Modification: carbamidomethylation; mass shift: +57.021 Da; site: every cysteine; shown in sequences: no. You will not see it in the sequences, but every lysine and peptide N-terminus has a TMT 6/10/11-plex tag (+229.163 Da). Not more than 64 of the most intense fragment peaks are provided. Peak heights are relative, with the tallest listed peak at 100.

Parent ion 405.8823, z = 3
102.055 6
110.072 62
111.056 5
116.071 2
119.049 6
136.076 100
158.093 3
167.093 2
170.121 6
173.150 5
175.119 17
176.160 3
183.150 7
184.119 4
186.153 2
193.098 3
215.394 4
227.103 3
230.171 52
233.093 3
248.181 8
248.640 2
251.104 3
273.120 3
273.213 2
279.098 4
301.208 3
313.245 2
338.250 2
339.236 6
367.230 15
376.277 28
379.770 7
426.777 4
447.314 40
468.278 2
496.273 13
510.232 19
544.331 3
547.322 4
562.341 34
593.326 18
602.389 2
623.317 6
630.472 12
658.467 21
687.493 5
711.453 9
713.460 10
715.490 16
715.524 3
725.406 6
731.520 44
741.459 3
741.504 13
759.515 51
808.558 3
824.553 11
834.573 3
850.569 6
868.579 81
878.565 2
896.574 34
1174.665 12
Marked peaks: 175.119 y1+, 510.232 y4+, 623.317 y5+, 367.230 b1+, 184.119 b1++, 496.273 b2+, 248.640 b2++, 593.326 b3+, 158.093 y1-NH3+, 273.120 y2-NH3+, 339.236 a1+, 468.278 a2+, 102.055 immonium E, 110.072 immonium H, 136.076 immonium Y, 230.171 whole tag
Match: HEPIGYDR [good, 95%]
Formula: C51[13C]4H83N14[15N]O16 | Calculated monoisotopic mass: 1214.6247 Da | Explained intensity: 38% | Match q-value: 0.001 | Source protein: Nucleosome-remodeling factor subunit BPTF (BPTF, Q12830) | Location: 458-465 | Protein's organism: Homo sapiens | Precursor neutral mass: 1214.625 Da | Residues the ladder does not order: G5-D7

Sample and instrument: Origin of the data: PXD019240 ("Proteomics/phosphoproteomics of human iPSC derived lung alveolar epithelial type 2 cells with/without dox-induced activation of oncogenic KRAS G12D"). Derived from Homo sapiens. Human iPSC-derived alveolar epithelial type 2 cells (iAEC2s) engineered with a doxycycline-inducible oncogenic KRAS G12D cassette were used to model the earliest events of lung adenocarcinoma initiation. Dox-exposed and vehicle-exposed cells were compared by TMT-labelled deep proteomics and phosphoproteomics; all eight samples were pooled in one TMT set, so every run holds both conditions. Sample conditions: strain: iPSC line with NKX2-1 GFP and SFTPC tdTomato reporters; material: iPSC-derived alveolar epithelial type 2 cells; genotype: doxycycline-inducible KRAS G12D in AAVS1; extract: whole proteome; tmt mix: doxycycline vs vehicle. Proteolysis was carried out with trypsin. For these measurements the instrument was Q Exactive HF-X. Fragment m/z values are singly charged equivalents where a charge could be assigned, and as recorded otherwise.